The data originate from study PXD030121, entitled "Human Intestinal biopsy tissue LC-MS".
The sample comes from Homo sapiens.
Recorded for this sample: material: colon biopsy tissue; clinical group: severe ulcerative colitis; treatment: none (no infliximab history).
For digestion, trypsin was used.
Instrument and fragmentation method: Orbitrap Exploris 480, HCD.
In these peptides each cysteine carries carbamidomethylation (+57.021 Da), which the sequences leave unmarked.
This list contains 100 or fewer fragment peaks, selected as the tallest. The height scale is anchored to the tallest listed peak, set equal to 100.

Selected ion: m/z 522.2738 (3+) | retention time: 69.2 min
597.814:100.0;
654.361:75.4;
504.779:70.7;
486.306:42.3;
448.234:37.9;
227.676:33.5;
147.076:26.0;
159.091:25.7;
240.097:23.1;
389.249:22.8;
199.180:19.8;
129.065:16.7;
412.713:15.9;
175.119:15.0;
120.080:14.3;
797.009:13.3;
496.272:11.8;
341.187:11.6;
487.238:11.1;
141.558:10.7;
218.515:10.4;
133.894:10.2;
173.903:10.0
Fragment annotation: [(175.119, "y1"), (389.249, "y3"), (412.713, "y7++"), (448.234, "y8++"), (504.779, "y9++"), (597.814, "y10++"), (654.361, "y11++"), (240.097, "b2-H2O"), (159.091, "W immonium")]
Potential peptides:
  EQLWLANEGLITR, carrying a sodium ion in place of a proton (+21.982 Da) at an undetermined site	90%
Observed mass: 1563.800 Da